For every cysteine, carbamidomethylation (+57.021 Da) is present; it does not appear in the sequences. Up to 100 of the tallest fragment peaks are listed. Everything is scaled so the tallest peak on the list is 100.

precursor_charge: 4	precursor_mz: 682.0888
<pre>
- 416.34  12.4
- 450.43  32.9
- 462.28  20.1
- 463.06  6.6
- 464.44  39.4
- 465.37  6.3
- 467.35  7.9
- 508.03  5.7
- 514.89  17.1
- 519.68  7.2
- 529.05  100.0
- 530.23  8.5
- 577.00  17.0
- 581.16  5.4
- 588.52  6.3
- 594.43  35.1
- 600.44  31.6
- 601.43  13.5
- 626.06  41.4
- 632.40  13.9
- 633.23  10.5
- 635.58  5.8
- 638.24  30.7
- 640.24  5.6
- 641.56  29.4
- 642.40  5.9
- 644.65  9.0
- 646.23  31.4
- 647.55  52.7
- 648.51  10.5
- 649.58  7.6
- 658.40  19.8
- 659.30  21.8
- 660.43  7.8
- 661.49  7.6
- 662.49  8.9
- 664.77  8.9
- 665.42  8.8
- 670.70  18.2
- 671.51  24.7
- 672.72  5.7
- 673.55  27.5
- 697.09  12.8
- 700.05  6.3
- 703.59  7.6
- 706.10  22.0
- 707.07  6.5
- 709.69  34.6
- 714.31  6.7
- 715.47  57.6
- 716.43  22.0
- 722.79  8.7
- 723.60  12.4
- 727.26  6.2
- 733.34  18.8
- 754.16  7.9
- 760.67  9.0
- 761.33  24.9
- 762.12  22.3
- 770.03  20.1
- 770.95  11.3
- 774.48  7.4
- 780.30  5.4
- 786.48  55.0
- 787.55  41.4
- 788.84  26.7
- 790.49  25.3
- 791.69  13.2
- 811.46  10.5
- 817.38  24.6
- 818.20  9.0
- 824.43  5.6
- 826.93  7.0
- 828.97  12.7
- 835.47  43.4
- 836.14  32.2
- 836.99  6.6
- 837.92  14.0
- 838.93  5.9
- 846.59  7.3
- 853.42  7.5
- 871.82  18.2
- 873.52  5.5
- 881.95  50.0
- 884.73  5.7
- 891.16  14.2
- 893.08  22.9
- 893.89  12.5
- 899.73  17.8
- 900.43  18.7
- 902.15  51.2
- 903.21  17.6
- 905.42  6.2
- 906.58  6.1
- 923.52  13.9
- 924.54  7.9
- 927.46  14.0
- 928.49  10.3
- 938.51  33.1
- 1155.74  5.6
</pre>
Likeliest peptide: LYERLDHEMQEETQHADALLQR
ID confidence: high
Molecular formula: C115H181N35O40S
Monoisotopic mass: 2724.2926 Da
Share of listed intensity explained: 46%
Cleavages seen: 13 of 21
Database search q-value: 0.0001
Observed mass: 2724.326 Da
Order not fixed by the main ion series: L1-D6, A18-L19, L20-R22
Assigned peaks: 416.34 y3; 600.44 y5; 715.47 y6; 786.48 y7; 923.52 y8; 462.28 y8++; 577.00 y10++; 641.56 y11++; 706.10 y12++; 770.03 y13++; 835.47 y14++; 646.23 y16+++; 790.49 b6; 927.46 b7; 464.44 b7++; 529.05 b8++; 594.43 b9++; 722.79 b11++; 837.92 b13++; 902.15 b14++; 647.55 b15+++; 709.69 b17+++; 1155.74 b19++; 893.08 b14-H2O++; 658.40 b5-NH3 or b10++; 601.43 y5 iso1; 716.43 y6 iso1; 924.54 y8 iso1; 928.49 b7 iso1

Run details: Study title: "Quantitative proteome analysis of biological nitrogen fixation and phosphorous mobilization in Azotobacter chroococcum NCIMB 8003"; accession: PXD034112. Recorded for this sample: organism: Azotobacter chroococcum; strain: NCIMB 8003; material: cells. The peptides come from proteins digested with trypsin. The fragmentation method was CID, and the measurements were made on Orbitrap Fusion. Fragment m/z values are accurate only to about 0.5.